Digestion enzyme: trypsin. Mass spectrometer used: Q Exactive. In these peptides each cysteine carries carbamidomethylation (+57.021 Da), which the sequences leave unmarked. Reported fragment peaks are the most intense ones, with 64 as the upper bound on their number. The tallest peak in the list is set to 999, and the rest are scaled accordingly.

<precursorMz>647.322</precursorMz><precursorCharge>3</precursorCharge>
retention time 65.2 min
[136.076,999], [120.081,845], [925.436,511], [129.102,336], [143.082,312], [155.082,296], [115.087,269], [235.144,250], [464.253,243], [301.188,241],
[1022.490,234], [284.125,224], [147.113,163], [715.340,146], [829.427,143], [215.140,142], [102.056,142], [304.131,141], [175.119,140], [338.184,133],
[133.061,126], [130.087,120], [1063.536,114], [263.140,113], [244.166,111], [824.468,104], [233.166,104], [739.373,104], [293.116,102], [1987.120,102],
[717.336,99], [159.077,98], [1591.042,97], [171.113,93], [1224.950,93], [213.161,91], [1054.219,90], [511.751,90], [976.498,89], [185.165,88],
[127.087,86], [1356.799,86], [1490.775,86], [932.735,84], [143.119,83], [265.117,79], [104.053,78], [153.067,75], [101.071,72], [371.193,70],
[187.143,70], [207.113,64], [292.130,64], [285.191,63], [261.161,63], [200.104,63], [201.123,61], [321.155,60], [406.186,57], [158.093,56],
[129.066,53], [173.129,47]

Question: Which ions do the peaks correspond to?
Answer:
ion	m/z
y(1)	147.113
y(2)	244.166
y(3)	301.188
y(4)	464.253
y(7)	739.373
y(9)	925.436
y(10)	1022.490
y(10)^2+	511.751
b(2)	143.082
b(3)	200.104
y(1)-H2O	129.102
y(1)-NH3	130.087
a(2)	115.087
int. AG-CO	101.071
int. PG-CO	127.087
int. AG	129.066
int. GL-CO	143.119
int. PG	155.082
int. GL	171.113
int. EY-CO	265.117
int. PGE	284.125
int. EY	293.116
int. AGLE	371.193
imm E	102.056
imm F	120.081
imm Y	136.076

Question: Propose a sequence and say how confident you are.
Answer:
- AAGLEYEIAPGEGAFYGPK: very strong

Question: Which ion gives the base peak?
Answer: m/z 136.076 is assigned as imm Y, that is, the immonium ion of tyrosine.

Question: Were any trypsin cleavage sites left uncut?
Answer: No site was missed.

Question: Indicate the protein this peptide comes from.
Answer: Threonine--tRNA ligase (thrS, A0AA87NLQ4, Treponema medium), residues 391 to 409.

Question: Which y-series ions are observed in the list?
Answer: y1, y2, y3, y4, y7, y9 and y10.